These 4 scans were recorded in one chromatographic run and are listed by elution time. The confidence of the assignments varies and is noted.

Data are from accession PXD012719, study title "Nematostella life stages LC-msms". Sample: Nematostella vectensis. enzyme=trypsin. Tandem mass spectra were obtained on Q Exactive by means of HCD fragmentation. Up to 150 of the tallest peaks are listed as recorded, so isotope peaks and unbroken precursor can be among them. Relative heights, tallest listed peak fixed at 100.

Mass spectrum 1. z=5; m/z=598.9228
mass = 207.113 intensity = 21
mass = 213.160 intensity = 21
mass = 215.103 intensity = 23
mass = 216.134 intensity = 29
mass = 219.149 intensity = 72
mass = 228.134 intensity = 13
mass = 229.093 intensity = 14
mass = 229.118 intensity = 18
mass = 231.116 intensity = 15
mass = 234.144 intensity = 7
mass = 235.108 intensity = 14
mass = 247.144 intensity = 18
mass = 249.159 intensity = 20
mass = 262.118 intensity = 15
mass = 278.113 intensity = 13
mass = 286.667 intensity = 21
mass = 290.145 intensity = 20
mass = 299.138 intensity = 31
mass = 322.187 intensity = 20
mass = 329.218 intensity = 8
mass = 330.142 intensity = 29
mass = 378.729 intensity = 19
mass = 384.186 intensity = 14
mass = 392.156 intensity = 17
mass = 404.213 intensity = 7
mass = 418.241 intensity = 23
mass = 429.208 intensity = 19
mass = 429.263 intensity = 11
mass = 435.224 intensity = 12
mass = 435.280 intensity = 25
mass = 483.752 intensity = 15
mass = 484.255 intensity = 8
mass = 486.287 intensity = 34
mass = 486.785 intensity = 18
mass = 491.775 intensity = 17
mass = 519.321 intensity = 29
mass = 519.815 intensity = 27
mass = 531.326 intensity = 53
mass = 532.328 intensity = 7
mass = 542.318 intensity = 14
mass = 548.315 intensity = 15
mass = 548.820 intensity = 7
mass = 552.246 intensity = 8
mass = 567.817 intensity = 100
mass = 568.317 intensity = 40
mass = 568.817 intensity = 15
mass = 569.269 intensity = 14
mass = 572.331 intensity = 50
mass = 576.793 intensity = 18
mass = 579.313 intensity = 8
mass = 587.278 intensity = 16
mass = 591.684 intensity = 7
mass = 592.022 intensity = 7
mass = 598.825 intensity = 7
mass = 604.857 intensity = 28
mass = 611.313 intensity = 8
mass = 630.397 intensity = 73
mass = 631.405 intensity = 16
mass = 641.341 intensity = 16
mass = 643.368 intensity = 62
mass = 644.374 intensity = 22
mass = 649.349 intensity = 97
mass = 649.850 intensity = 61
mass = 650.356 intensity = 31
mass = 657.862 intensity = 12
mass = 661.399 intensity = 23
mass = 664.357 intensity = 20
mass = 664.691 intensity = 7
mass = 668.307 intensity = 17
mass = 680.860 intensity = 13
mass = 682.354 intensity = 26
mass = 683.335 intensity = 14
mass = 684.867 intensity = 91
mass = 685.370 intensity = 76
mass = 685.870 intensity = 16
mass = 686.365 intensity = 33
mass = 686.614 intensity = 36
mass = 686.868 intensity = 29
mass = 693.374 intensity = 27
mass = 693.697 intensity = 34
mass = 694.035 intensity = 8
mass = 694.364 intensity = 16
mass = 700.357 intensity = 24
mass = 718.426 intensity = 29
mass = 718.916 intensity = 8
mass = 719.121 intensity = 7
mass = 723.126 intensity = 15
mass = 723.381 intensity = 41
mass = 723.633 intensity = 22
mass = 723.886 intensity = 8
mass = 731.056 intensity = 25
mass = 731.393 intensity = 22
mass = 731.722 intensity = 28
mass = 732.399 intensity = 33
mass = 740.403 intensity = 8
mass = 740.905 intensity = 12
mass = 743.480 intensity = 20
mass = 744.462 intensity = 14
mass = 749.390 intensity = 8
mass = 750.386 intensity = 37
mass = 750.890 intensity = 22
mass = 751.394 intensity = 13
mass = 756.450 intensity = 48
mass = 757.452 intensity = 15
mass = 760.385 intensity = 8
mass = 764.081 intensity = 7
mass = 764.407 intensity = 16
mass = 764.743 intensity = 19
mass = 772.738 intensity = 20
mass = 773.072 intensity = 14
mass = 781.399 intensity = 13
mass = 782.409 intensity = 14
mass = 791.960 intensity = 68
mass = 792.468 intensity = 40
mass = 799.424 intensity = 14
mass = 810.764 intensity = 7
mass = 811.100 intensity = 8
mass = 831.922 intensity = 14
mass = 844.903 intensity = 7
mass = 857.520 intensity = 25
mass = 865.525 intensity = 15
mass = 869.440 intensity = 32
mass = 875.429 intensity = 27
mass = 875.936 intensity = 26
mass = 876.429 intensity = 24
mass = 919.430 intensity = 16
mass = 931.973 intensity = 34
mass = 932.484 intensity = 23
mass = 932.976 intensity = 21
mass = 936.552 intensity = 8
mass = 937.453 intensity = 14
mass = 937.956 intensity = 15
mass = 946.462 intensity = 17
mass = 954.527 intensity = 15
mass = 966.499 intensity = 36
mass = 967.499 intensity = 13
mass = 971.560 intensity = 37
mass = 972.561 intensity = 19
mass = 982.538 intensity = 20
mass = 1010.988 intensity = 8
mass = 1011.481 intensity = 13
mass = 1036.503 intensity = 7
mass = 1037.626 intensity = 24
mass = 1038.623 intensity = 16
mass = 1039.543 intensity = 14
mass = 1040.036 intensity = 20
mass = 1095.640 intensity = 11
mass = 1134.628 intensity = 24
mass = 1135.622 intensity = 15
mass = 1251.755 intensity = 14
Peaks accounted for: y9²⁺ 567.817; y10²⁺ 649.349; y11²⁺ 684.867; y11²⁺ 13C 685.370; y5 630.397; y10²⁺ 13C 649.850; y4 531.326; y9²⁺ 13C 568.317; y12²⁺ 750.386; y8 971.560; y15²⁺ 931.973; y8²⁺ 486.287; y10²⁺ 13C2 650.356; b3 330.142; internal SK 216.134; y18³⁺ 13C2 731.722; y17³⁺ 693.374; y14²⁺ 875.429; b7-H2O 682.354; y14²⁺ 13C 875.936; y18³⁺ 731.056; y7 857.520; y9 1134.628; b7 700.357; y3 418.241; y18³⁺ 13C 731.393; y12²⁺ 13C 750.890; internal LV 213.160; internal AY-CO 207.113; y6 743.480; b10-NH3 982.538; y16³⁺ 664.357; y2 290.145; y17²⁺ 13C 1040.036; b4 429.208; y8 13C 972.561; y8²⁺ 13C 486.785; internal YNN 392.156; y5 13C 631.405; b6 587.278; y11²⁺ 13C2 685.870; y9²⁺ 13C2 568.817; y9 13C 1135.622; y8-NH3 954.527; b6-H2O 569.269; y13²⁺ 831.922; y17²⁺ 1039.543; b8 799.424; b7-NH3 683.335; b8-NH3 782.409; internal AY 235.108; internal NN 229.093; y12²⁺ 13C2 751.394; internal YN 278.113; internal QV 228.134; y7²⁺ 429.263; internal ISK 329.218; y19³⁺ 764.081; y4 13C 532.328; y16³⁺ 13C 664.691
Candidate: SNQVASLVISKLSYMAYYNNLVLKDR isolated at M+1, probability 0.99
Mods: none | Bond coverage: 21 of 25

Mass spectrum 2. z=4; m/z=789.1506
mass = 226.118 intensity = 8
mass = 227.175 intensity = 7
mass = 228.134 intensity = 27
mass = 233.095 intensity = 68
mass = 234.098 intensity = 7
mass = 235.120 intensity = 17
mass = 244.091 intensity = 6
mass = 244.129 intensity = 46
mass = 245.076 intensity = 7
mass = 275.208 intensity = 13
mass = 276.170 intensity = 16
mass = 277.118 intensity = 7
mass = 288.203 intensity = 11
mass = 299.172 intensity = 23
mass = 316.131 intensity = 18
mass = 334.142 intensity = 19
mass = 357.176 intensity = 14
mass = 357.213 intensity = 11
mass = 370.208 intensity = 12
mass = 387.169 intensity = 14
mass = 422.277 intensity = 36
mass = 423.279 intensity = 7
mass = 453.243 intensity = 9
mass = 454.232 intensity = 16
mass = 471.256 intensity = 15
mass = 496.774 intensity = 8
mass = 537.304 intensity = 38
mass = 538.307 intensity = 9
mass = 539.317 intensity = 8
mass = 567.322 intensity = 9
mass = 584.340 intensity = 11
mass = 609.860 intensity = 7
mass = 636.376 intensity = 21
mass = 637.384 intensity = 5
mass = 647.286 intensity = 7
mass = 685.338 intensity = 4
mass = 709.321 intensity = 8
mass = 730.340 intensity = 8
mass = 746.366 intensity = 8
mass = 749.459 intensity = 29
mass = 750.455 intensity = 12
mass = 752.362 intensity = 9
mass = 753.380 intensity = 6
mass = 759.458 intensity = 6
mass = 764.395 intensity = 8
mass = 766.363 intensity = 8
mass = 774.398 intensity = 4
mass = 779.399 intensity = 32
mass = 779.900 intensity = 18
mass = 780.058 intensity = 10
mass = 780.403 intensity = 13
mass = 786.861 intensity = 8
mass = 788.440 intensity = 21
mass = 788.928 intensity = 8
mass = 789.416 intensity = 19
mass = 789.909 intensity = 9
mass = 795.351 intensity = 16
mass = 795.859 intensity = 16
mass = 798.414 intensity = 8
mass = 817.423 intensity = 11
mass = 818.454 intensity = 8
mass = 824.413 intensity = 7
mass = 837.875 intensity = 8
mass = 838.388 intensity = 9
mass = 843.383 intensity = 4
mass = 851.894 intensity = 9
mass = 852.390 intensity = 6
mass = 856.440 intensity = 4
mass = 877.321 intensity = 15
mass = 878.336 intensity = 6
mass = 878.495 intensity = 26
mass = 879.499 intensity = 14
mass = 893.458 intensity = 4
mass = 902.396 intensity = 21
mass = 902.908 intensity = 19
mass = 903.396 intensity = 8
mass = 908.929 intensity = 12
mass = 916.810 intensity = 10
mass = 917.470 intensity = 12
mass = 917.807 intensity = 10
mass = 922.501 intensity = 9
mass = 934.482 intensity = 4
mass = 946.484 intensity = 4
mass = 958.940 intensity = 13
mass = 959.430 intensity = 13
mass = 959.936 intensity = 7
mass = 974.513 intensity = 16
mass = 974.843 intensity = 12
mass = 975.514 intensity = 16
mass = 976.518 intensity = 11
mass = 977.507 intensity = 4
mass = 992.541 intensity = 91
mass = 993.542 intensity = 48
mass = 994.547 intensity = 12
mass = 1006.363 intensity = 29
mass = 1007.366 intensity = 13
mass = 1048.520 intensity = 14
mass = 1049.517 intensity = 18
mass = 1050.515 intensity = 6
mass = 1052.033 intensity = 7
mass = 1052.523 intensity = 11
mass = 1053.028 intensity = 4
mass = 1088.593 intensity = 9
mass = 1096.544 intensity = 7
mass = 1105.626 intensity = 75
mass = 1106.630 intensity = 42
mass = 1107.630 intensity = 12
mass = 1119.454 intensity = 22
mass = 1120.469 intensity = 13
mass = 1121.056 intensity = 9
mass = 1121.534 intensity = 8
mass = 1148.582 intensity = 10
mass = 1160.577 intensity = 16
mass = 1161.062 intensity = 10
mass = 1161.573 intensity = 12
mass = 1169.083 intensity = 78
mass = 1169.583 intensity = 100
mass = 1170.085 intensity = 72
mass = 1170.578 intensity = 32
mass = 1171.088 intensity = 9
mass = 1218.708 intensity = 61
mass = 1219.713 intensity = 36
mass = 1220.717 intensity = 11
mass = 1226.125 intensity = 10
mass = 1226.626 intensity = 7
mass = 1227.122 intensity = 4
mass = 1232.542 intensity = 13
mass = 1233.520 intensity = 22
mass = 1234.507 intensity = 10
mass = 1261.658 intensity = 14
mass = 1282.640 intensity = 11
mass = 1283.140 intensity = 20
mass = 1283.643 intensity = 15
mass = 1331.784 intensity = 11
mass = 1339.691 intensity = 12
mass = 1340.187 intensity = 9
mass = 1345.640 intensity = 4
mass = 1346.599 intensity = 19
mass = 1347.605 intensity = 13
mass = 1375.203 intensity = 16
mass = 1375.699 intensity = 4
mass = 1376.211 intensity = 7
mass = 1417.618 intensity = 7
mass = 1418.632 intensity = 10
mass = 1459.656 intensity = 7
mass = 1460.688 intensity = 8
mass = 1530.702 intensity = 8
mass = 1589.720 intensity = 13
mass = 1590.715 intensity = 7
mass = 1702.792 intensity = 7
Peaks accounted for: y19²⁺ 13C 1169.583; y8 992.541; y19²⁺ 1169.083; y9 1105.626; y19²⁺ 13C2 1170.085; b2 233.095; y10 1218.708; y8 13C 993.542; internal TAA 244.129; y9 13C 1106.630; y4 537.304; y3 422.277; y10 13C 1219.713; y19²⁺ 13C3 1170.578; y6 749.459; internal LN 228.134; y7 878.495; internal ALN 299.172; y5 636.376; b16-H2O²⁺ 902.396; y21²⁺ 13C 1283.140; b3 334.142; b3-H2O 316.131; internal PH 235.120; y8-NH3 975.514; internal FK 276.170; y19-NH3²⁺ 1160.577; y21²⁺ 13C2 1283.643; internal LNE 357.176; y7 13C 879.499; b4-H2O 387.169; b17-H2O²⁺ 958.940; b17-NH3²⁺ 959.430; y2 275.208; y8 13C2 994.547; y9 13C2 1107.630; internal AALN 370.208; y6 13C 750.455; internal TAAL 357.213; y20³⁺ 817.423; y21²⁺ 1282.640; y11 1331.784; y10 13C2 1220.717; y8-NH3 13C 976.518; y23³⁺ 916.810; y9-NH3 1088.593; y4 13C 538.307; b15-H2O²⁺ 837.875; internal TAA-H2O 226.118; y8²⁺ 496.774; b8-H2O 798.414; b2 13C 234.098; y10²⁺ 609.860; internal IL 227.175; b17-NH3²⁺ 13C 959.936; y17²⁺ 1052.033; y3 13C 423.279; internal DE 245.076; internal NE 244.091; y5 13C 637.384; b7-H2O 685.338
Candidate: TMTAALNIPHFGYC[Carbamidomethyl]DEILLNELVDFKK isolated at M+1, probability 0.85; TMTAALN[Deamidated]IPHFGYC[Carbamidomethyl]DEILLNELVDFKK, probability 0.15
Mods: carbamidomethylation on C14 | Bond coverage: 17 of 26

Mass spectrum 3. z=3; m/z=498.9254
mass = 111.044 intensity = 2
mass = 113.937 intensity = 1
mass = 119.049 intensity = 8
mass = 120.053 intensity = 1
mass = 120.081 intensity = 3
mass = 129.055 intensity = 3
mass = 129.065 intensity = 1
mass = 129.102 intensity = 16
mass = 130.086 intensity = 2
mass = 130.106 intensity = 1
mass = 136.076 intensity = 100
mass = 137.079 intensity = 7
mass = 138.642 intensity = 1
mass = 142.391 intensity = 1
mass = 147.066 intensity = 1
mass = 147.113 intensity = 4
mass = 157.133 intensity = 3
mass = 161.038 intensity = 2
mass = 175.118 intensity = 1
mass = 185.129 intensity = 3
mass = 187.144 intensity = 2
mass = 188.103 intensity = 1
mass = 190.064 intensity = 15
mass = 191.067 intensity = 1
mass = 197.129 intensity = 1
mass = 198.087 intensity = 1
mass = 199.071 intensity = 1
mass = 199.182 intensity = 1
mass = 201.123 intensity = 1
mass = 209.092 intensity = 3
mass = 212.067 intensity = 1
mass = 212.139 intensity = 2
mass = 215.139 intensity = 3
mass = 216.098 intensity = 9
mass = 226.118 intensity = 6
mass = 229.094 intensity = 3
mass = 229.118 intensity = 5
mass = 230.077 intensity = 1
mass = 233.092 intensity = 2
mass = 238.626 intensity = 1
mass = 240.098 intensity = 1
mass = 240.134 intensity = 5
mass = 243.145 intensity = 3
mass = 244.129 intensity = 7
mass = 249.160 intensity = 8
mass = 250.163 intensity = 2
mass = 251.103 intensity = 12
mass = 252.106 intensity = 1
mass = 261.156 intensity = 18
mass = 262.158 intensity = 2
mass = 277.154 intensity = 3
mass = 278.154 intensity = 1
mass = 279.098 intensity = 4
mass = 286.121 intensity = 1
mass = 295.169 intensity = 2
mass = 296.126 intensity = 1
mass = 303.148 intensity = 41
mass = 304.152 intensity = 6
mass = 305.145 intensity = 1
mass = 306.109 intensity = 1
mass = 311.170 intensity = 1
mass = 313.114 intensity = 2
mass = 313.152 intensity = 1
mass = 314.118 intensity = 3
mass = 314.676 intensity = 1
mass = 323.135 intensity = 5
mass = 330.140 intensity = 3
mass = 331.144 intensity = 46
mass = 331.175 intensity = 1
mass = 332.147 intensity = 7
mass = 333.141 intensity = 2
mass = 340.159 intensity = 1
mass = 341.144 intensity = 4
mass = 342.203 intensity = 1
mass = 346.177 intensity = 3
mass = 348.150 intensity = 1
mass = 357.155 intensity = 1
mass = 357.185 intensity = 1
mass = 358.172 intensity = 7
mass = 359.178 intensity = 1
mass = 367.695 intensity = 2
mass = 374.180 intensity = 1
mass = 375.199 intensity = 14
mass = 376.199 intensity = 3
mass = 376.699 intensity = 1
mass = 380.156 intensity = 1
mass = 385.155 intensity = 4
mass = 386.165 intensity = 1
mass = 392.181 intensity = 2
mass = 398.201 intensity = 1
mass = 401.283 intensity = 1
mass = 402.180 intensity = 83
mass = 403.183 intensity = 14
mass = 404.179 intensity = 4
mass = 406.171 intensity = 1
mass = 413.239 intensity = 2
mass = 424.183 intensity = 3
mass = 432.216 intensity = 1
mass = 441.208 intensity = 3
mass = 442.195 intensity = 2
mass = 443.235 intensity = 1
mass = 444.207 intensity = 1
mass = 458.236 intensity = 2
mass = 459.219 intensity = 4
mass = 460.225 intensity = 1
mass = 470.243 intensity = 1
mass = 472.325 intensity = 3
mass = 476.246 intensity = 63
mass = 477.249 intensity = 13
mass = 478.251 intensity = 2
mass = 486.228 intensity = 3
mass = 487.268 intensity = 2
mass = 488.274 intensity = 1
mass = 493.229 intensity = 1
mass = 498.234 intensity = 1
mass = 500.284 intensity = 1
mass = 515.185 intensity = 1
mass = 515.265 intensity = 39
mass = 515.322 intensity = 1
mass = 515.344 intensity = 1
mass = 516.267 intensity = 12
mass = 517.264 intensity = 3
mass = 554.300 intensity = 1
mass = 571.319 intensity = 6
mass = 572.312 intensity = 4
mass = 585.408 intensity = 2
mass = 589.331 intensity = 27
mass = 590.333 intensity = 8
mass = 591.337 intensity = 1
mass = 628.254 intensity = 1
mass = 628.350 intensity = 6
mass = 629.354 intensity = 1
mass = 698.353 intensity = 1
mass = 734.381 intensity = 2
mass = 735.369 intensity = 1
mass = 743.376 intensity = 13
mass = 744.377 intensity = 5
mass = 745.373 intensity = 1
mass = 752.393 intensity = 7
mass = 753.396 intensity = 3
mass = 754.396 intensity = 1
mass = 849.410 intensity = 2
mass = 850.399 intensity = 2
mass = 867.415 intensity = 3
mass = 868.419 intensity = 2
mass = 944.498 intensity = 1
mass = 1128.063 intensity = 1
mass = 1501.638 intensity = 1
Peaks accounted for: Imm-Y 136.076; b3 402.180; y4 476.246; b2 331.144; a2 303.148; b4 515.265; y5 589.331; y2 261.156; y1-H2O 129.102; a1 190.064; b3 13C 403.183; y3 375.199; y4 13C 477.249; b6 743.376; internal DY-CO 251.103; b4 13C 516.267; internal TN 216.098; internal YL-CO 249.160; y5 13C 590.333; b2 13C 332.147; Imm-Y 13C 137.079; y6 752.393; y2-NH3 244.129; y3-NH3 358.172; y5-H2O 571.319; b5 628.350; a2 13C 304.152; b6 13C 744.377; internal LD 229.118; y4-NH3 459.219; internal DY 279.098; y1 147.113; y7 867.415; internal NN 229.094; internal LT 215.139; internal YL 277.154; internal LA 185.129; y6 13C 753.396; internal LA-CO 157.133; internal TNN 330.140; y2-H2O 243.145; y3 13C 376.199; a4 487.268; y6-H2O²⁺ 367.695; y4-H2O 458.236; y1-NH3 130.086; y7 13C 868.419; y5²⁺ 295.169; y4 13C2 478.251; y2 13C 262.158; internal LT-CO 187.144; internal LDY 392.181; y6-H2O 734.381; y7-NH3 850.399; internal YL-CO 13C 250.163; internal ALLD 413.239; y7-H2O 849.410; b5 13C 629.354; internal LD-CO 201.123; internal DY-CO 13C 252.106; y5 13C2 591.337; y6-NH3 735.369; y4-NH3 13C 460.225; a4 13C 488.274; y4²⁺ 238.626; internal LLD 342.203; internal TN-H2O 198.087; y1-H2O 13C 130.106; y3-NH3 13C 359.178; internal LT-H2O 197.129; a1 13C 191.067; internal DYLT 493.229; y6 13C2 754.396; y3²⁺ 188.103
Candidate: [Carbamidomethyl]-C[Carbamidomethyl]LALLDYLTNNK, probability 0.75

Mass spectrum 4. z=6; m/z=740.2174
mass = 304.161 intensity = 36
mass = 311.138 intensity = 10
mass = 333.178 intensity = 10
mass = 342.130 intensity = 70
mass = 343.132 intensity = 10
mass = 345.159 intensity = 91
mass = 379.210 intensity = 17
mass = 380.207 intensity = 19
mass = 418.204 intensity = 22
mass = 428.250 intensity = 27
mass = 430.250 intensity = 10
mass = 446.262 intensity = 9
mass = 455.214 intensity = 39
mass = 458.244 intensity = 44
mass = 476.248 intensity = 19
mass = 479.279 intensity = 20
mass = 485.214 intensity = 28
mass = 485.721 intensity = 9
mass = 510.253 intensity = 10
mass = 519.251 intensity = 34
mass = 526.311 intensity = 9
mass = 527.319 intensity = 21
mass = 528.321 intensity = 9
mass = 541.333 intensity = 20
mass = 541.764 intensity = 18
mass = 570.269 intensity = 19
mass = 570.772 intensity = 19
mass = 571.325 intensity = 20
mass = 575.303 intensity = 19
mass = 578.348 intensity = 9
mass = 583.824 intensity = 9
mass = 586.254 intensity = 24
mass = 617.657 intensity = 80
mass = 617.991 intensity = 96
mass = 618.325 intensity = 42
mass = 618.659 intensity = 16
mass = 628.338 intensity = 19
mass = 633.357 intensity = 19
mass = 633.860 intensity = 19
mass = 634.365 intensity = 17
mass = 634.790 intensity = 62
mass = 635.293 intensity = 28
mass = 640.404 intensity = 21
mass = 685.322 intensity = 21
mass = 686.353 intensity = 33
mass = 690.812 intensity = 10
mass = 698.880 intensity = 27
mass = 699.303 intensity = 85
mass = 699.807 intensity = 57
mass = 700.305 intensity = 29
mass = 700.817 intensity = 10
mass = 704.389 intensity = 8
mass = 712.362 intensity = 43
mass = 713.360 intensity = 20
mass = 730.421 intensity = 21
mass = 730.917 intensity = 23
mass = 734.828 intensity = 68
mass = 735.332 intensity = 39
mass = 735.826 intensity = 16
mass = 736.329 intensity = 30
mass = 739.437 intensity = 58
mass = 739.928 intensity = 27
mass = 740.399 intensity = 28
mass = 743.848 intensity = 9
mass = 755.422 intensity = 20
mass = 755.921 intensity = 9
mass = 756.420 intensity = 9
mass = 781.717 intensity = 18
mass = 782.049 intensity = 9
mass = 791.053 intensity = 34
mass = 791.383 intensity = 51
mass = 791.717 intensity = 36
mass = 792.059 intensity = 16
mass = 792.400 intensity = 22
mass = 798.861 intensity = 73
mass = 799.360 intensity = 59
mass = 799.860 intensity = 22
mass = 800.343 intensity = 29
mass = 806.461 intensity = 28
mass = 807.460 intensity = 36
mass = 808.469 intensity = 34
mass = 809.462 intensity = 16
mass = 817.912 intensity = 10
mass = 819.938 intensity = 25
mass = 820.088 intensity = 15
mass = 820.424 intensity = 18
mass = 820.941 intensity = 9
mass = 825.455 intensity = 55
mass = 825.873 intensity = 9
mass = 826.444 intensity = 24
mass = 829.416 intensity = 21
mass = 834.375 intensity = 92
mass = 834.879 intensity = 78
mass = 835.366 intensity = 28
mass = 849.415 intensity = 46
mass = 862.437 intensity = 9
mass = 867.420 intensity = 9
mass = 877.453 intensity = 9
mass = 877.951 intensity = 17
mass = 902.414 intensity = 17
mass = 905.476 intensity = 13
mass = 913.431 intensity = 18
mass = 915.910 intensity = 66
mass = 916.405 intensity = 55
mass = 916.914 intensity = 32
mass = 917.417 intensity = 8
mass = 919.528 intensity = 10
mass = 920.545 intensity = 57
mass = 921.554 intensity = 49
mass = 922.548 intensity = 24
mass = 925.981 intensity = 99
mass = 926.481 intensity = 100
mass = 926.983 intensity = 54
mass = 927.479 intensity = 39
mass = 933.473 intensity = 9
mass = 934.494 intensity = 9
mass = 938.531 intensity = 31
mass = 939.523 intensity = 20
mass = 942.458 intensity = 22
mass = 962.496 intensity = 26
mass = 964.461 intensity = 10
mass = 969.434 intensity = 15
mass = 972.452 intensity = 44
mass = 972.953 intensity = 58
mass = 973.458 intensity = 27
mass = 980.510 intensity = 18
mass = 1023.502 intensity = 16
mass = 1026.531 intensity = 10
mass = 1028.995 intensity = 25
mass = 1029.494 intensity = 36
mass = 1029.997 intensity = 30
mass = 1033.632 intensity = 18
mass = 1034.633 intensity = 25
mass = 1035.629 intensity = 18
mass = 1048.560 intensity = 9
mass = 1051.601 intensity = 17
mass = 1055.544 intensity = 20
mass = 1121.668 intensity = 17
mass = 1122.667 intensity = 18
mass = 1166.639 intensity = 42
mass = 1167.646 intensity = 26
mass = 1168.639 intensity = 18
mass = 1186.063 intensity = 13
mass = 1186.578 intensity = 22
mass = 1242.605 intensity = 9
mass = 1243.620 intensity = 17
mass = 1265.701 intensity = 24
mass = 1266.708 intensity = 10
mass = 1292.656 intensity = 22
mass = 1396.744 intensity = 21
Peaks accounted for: y16²⁺ 13C 926.481; y16²⁺ 925.981; y16³⁺ 13C 617.991; b15²⁺ 834.375; b12²⁺ 699.303; y16³⁺ 617.657; b15²⁺ 13C 834.879; b14²⁺ 798.861; internal PDE 342.130; b13²⁺ 734.828; b16²⁺ 915.910; b11²⁺ 634.790; b14²⁺ 13C 799.360; b17²⁺ 13C 972.953; b12²⁺ 13C 699.807; b16²⁺ 13C 916.405; y7 825.455; y16²⁺ 13C2 926.983; b21³⁺ 13C 791.383; b17²⁺ 972.452; y6 712.362; y10 1166.639; y16³⁺ 13C2 618.325; b13²⁺ 13C 735.332; y16²⁺ 13C3 927.479; internal PDEL 455.214; b18²⁺ 13C 1029.494; b21³⁺ 13C2 791.717; b21³⁺ 791.053; b16²⁺ 13C2 916.914; y8 938.531; b18²⁺ 13C2 1029.997; b12²⁺ 13C2 700.305; b8²⁺ 485.214; b11²⁺ 13C 635.293; b17²⁺ 13C2 973.458; y4-H2O 428.250; y12²⁺ 698.880; y10 13C 1167.646; b18²⁺ 1028.995; y14²⁺ 819.938; y11 1265.701; internal PDELM 586.254; b14²⁺ 13C2 799.860; internal PDELMV 685.322; y12 1396.744; y6 13C 713.360; y13²⁺ 755.422; y11²⁺ 13C 633.860; b10²⁺ 570.269; internal QAYI 476.248; y5 575.303; b10²⁺ 13C 570.772; y11²⁺ 633.357; b9²⁺ 541.764; y10 13C2 1168.639; y15²⁺ 13C 877.951; y9 1051.601; y11²⁺ 13C2 634.365; y16³⁺ 13C3 618.659; b21³⁺ 13C3 792.059; b8 969.434; b21²⁺ 1186.063; internal PDE 13C 343.132; y11 13C 1266.708; y3 333.178; y4 446.262; y9²⁺ 526.311; b15-NH3²⁺ 825.873; b22²⁺ 1242.605; y15²⁺ 877.453; y13²⁺ 13C2 756.420; y13²⁺ 13C 755.921; y10²⁺ 583.824; b16²⁺ 13C3 917.417
Candidate: HHVQNHTDLGEEAQAYILKGELVPDELMVDLILHELDAK isolated at M+3, probability 0.99
Mods: none | Bond coverage: 27 of 38